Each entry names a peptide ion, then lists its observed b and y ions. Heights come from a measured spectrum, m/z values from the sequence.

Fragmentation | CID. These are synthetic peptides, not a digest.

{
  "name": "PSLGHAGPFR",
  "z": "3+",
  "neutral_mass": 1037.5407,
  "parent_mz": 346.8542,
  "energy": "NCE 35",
  "Mz": [175.119, 185.092, 210.124, 238.634, 246.632, 274.153, 282.150, 298.176, 310.661, 322.187, 342.682, 355.198, 359.188, 371.193, 419.240, 427.735, 471.251, 476.262, 492.257, 547.299, 563.294, 620.315, 684.358, 741.379],
  "intensity": [75, 84, 155, 25, 607, 59, 220, 17, 185, 53, 5, 29, 22, 196, 280, 365, 999, 588, 160, 301, 6, 7, 7, 14],
  "assignment": ["y1", "b2", "y3^2+", "y4^2+", "b5^2+", "y5^2+", "b6^2+", "b3", "b7^2+", "y2", "y6^2+", "b4", "b8^2+", "y7^2+", "y3", "y8^2+", "y9^2+", "y4", "b5", "y5", "b6", "b7", "y6", "y7"]
}

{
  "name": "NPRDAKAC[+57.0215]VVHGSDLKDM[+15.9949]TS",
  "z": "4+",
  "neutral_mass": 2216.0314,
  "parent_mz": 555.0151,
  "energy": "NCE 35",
  "Mz": [207.098, 212.103, 228.126, 242.119, 251.805, 277.638, 299.131, 305.148, 338.171, 341.685, 354.133, 355.673, 368.204, 369.498, 371.194, 377.204, 402.520, 413.187, 416.880, 435.888, 456.703, 457.219, 464.898, 469.160, 483.231, 485.213, 488.887, 503.241, 506.753, 540.935, 554.268, 555.264, 556.287, 578.943, 583.634, 597.255, 603.277, 617.285, 621.976, 624.817, 652.811, 653.328, 669.319, 670.988, 682.363, 696.844, 701.670, 710.339, 732.827, 753.400, 754.357, 768.345, 810.899, 825.366, 832.393, 874.947, 912.398, 913.431, 925.425, 932.460, 969.419, 1003.475, 1012.499, 1106.478, 1111.568, 1205.547, 1304.615],
  "intensity": [12, 1, 5, 10, 4, 3, 2, 2, 12, 30, 10, 11, 60, 28, 9, 53, 13, 12, 264, 145, 12, 21, 174, 27, 999, 72, 42, 332, 64, 30, 1, 1, 5, 781, 39, 55, 26, 28, 89, 222, 32, 39, 10, 116, 102, 23, 26, 157, 67, 16, 99, 311, 67, 69, 9, 4, 35, 19, 7, 3, 81, 1, 4, 8, 4, 1, 1],
  "assignment": ["y2", "b2", "b6^3+", "b4^2+", "b7^3+", "b5^2+", "y5^2+", "b8^3+", "b9^3+", "b6^2+", "y3", "y6^2+", "b3", "y10^3+", "b10^3+", "b7^2+", "y11^3+", "y7^2+", "b11^3+", "b12^3+", "y8^2+", "b8^2+", "b13^3+", "y4", "b4", "y9^2+", "y13^3+", "b14^3+", "b9^2+", "b15^3+", "b5", "y15^3+", "b10^2+", "y16^3+", "b16^3+", "y5", "y11^2+", "y17^3+", "b17^3+", "b11^2+", "y12^2+", "b12^2+", "y18^3+", "b18^3+", "b6", "b13^2+", "y19^3+", "y6", "y13^2+", "b7", "b14^2+", "y14^2+", "b15^2+", "y7", "y15^2+", "b16^2+", "y8", "b8", "y17^2+", "b17^2+", "y9", "y18^2+", "b9", "y10", "b10", "y11", "y12"]
}

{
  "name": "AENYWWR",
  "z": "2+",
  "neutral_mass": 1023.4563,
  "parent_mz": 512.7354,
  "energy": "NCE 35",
  "Mz": [175.119, 201.087, 315.130, 355.674, 361.198, 412.696, 477.217, 478.193, 547.278, 664.273, 710.341, 824.384, 850.352, 953.426],
  "intensity": [60, 266, 109, 3, 330, 153, 58, 243, 616, 146, 321, 999, 76, 5],
  "assignment": ["y1", "b2", "b3", "y4^2+", "y2", "y5^2+", "y6^2+", "b4", "y3", "b5", "y4", "y5", "b6", "y6"]
}

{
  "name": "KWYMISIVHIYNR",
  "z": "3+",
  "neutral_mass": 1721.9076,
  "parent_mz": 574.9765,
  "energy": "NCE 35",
  "Mz": [175.119, 239.626, 283.158, 289.162, 305.146, 315.182, 351.688, 401.222, 405.204, 452.225, 478.245, 501.280, 511.281, 565.309, 579.810, 609.285, 623.342, 636.352, 702.368, 704.874, 717.884, 722.369, 797.914, 801.437, 809.401, 914.521, 922.486, 1001.553, 1021.554, 1114.637, 1158.613, 1245.677, 1408.741],
  "intensity": [27, 7, 10, 17, 9, 45, 126, 53, 20, 184, 73, 123, 67, 617, 23, 17, 112, 69, 191, 573, 30, 64, 999, 75, 30, 24, 84, 79, 79, 13, 2, 9, 1],
  "assignment": ["y1", "b3^2+", "y4^2+", "y2", "b4^2+", "b2", "y5^2+", "y6^2+", "b6^2+", "y3", "b3", "y8^2+", "b8^2+", "y4", "b9^2+", "b4", "y10^2+", "b10^2+", "y5", "y11^2+", "b11^2+", "b5", "y12^2+", "y6", "b6", "y7", "b7", "y8", "b8", "y9", "b9", "y10", "y11"]
}

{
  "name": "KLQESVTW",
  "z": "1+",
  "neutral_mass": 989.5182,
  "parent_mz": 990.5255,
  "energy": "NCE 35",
  "Mz": [306.145, 370.245, 405.213, 492.245, 499.287, 586.320, 621.288, 685.388, 749.346, 786.436, 862.430],
  "intensity": [21, 49, 4, 21, 110, 96, 25, 999, 61, 823, 47],
  "assignment": ["y2", "b3", "y3", "y4", "b4", "b5", "y5", "b6", "y6", "b7", "y7"]
}

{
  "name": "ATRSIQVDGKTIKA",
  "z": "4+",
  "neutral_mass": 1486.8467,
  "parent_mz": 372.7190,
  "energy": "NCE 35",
  "Mz": [165.100, 166.121, 173.092, 187.464, 206.471, 216.644, 218.150, 244.813, 265.158, 277.836, 309.203, 320.522, 329.188, 329.193, 331.234, 358.217, 366.716, 378.722, 386.547, 416.225, 416.250, 424.242, 432.282, 436.235, 439.261, 464.746, 472.944, 480.280, 529.309, 536.822, 560.377, 579.317, 580.338, 617.398, 635.859, 657.368, 658.388, 732.425, 756.436, 831.493, 871.463, 928.485],
  "intensity": [4, 6, 62, 40, 4, 33, 27, 19, 103, 30, 885, 150, 205, 205, 38, 73, 62, 31, 37, 514, 514, 109, 93, 253, 546, 42, 999, 746, 151, 4, 87, 13, 16, 31, 7, 79, 27, 24, 8, 4, 2, 1],
  "assignment": ["b3^2+", "y3^2+", "b2", "y5^3+", "y6^3+", "y4^2+", "y2", "y7^3+", "b5^2+", "y8^3+", "y6^2+", "y9^3+", "b6^2+", "b3", "y3", "y10^3+", "y7^2+", "b7^2+", "b11^3+", "b4", "y8^2+", "b12^3+", "y4", "b8^2+", "y12^3+", "b9^2+", "y13^3+", "y9^2+", "b5", "y10^2+", "y5", "b11^2+", "y11^2+", "y6", "b12^2+", "b6", "y12^2+", "y7", "b7", "y8", "b8", "b9"]
}

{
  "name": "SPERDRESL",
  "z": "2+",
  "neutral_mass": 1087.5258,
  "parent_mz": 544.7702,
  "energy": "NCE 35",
  "Mz": [185.092, 219.134, 235.622, 293.135, 310.156, 314.135, 371.186, 388.206, 435.707, 452.728, 470.236, 479.223, 501.254, 504.278, 585.263, 619.305, 741.364, 775.406, 870.406, 904.448],
  "intensity": [33, 50, 3, 10, 8, 45, 354, 782, 368, 240, 439, 843, 103, 999, 950, 275, 29, 15, 14, 13],
  "assignment": ["b2", "y2", "b4^2+", "b5^2+", "y5^2+", "b3", "b6^2+", "y6^2+", "b7^2+", "y7^2+", "b4", "b8^2+", "y8^2+", "y4", "b5", "y5", "b6", "y6", "b7", "y7"]
}

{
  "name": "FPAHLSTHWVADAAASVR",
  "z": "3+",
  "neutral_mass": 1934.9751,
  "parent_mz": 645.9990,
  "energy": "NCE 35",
  "Mz": [227.116, 245.128, 252.150, 274.187, 316.166, 327.174, 361.219, 430.235, 432.257, 446.227, 453.224, 503.294, 523.275, 539.267, 566.309, 574.331, 588.801, 624.320, 653.341, 681.833, 685.844, 689.358, 717.352, 742.386, 752.870, 754.388, 760.395, 788.389, 810.916, 831.905, 846.434, 859.463, 881.439, 891.447, 894.961, 1045.542, 1077.526, 1176.595, 1182.601, 1247.632, 1283.649, 1483.765],
  "intensity": [37, 58, 12, 19, 42, 12, 86, 31, 267, 180, 56, 289, 80, 819, 104, 622, 999, 490, 74, 250, 162, 418, 385, 192, 311, 146, 911, 120, 285, 112, 422, 521, 28, 270, 59, 122, 25, 10, 3, 3, 3, 3],
  "assignment": ["b4^2+", "b2", "y5^2+", "y2", "b3", "b6^2+", "y3", "y9^2+", "y4", "b8^2+", "b4", "y5", "y10^2+", "b9^2+", "b5", "y6", "b10^2+", "b11^2+", "b6", "b12^2+", "y13^2+", "y7", "b13^2+", "y14^2+", "b14^2+", "b7", "y8", "b15^2+", "y15^2+", "b16^2+", "y16^2+", "y9", "b17^2+", "b8", "y17^2+", "y10", "b9", "b10", "y11", "b11", "y12", "y14"]
}

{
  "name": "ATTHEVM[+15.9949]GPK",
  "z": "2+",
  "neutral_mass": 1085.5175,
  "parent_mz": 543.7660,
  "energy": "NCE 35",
  "Mz": [173.092, 244.166, 274.140, 274.149, 301.187, 320.158, 393.676, 407.200, 411.199, 448.222, 457.724, 470.713, 508.247, 547.291, 639.310, 676.333, 786.345, 813.392, 843.367, 914.440, 940.419],
  "intensity": [16, 105, 38, 38, 155, 10, 135, 755, 165, 185, 999, 143, 497, 11, 105, 516, 130, 177, 58, 108, 222],
  "assignment": ["b2", "y2", "b3", "y5^2+", "y3", "b6^2+", "b7^2+", "y7^2+", "b4", "y4", "y8^2+", "b9^2+", "y9^2+", "y5", "b6", "y6", "b7", "y7", "b8", "y8", "b9"]
}

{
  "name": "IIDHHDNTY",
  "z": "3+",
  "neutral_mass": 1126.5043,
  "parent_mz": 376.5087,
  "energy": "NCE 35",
  "Mz": [182.081, 227.175, 240.134, 283.129, 308.664, 325.132, 342.202, 366.177, 393.662, 423.199, 473.723, 479.261, 507.717, 512.199, 616.320, 649.258, 731.347, 786.317, 845.390],
  "intensity": [160, 18, 2, 17, 2, 1, 13, 9, 4, 104, 999, 3, 26, 1, 1, 1, 1, 1, 1],
  "assignment": ["y1", "b2", "b4^2+", "y2", "b5^2+", "y5^2+", "b3", "b6^2+", "y6^2+", "b7^2+", "b8^2+", "b4", "y8^2+", "y4", "b5", "y5", "b6", "y6", "b7"]
}

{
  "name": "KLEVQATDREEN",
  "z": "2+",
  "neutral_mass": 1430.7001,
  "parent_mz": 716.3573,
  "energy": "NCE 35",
  "Mz": [242.186, 262.103, 335.200, 371.229, 382.164, 391.146, 443.237, 470.297, 481.712, 521.288, 531.247, 547.247, 585.809, 595.768, 598.356, 650.331, 652.310, 662.274, 669.393, 763.322, 770.441, 834.359, 885.468, 962.417, 1041.569, 1061.486, 1170.611, 1190.528, 1299.654, 1303.612],
  "intensity": [81, 7, 11, 136, 6, 6, 17, 243, 16, 67, 54, 496, 390, 11, 149, 999, 126, 190, 168, 466, 90, 793, 518, 519, 89, 583, 65, 592, 34, 390],
  "assignment": ["b2", "y2", "b6^2+", "b3", "y6^2+", "y3", "b8^2+", "b4", "y8^2+", "b9^2+", "y9^2+", "y4", "b10^2+", "y10^2+", "b5", "b11^2+", "y11^2+", "y5", "b6", "y6", "b7", "y7", "b8", "y8", "b9", "y9", "b10", "y10", "b11", "y11"]
}

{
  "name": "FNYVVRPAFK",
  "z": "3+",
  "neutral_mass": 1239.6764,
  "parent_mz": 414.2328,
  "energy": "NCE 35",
  "Mz": [147.113, 183.113, 231.639, 262.119, 294.181, 309.690, 359.224, 365.218, 390.214, 408.758, 425.182, 462.271, 474.259, 490.290, 524.250, 547.311, 547.793, 618.372, 623.319, 717.441, 779.420, 816.509, 947.510],
  "intensity": [9, 1, 2, 165, 2, 50, 183, 8, 22, 295, 18, 38, 1, 999, 7, 398, 398, 4, 3, 5, 2, 2, 1],
  "assignment": ["y1", "y3^2+", "y4^2+", "b2", "y2", "y5^2+", "y6^2+", "y3", "b6^2+", "y7^2+", "b3", "y4", "b8^2+", "y8^2+", "b4", "y9^2+", "b9^2+", "y5", "b5", "y6", "b6", "y7", "b8"]
}

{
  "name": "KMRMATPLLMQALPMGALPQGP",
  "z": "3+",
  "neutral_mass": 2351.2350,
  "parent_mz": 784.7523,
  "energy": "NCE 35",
  "Mz": [301.151, 398.203, 511.287, 521.799, 587.319, 618.321, 639.346, 651.348, 686.867, 719.369, 743.409, 770.387, 791.935, 857.455, 867.439, 921.485, 978.027, 980.523, 1090.582, 1112.577, 1119.093, 1179.619, 1301.689, 1423.744],
  "intensity": [11, 285, 37, 101, 110, 10, 35, 73, 95, 58, 216, 64, 14, 12, 210, 124, 999, 92, 453, 20, 326, 36, 18, 12],
  "assignment": ["y3", "y4", "y5", "b9^2+", "b10^2+", "b5", "y7", "b11^2+", "b12^2+", "b6", "b13^2+", "y8", "b14^2+", "b15^2+", "y9", "b17^2+", "b18^2+", "y10", "b20^2+", "y21^2+", "b21^2+", "y12", "b11", "y14"]
}

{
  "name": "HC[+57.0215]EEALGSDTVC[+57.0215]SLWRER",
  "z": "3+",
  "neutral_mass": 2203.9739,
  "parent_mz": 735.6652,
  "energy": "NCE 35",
  "Mz": [278.595, 298.097, 304.162, 314.113, 380.217, 399.166, 427.139, 442.682, 460.263, 500.195, 503.748, 550.719, 553.282, 556.182, 600.253, 603.806, 627.219, 646.342, 661.320, 680.269, 704.836, 723.785, 740.303, 759.426, 780.327, 789.888, 797.325, 846.458, 873.367, 884.357, 889.928, 951.417, 954.449, 999.384, 1006.489, 1015.938, 1100.431, 1105.557, 1199.500, 1206.605, 1321.632, 1359.530, 1408.664, 1559.646],
  "intensity": [1, 102, 7, 7, 4, 7, 20, 14, 16, 17, 21, 24, 31, 40, 21, 372, 67, 30, 63, 27, 174, 130, 18, 20, 14, 175, 23, 27, 11, 19, 449, 27, 999, 68, 17, 58, 28, 5, 12, 17, 1, 2, 2, 3],
  "assignment": ["b4^2+", "b2", "y2", "b5^2+", "y5^2+", "b7^2+", "b3", "b8^2+", "y3", "b9^2+", "y7^2+", "b10^2+", "y8^2+", "b4", "b11^2+", "y9^2+", "b5", "y4", "y10^2+", "b12^2+", "y11^2+", "b13^2+", "b6", "y5", "b14^2+", "y13^2+", "b7", "y6", "b15^2+", "b8", "y15^2+", "b16^2+", "y16^2+", "b9", "y7", "b17^2+", "b10", "y8", "b11", "y9", "y10", "b12", "y11", "b14"]
}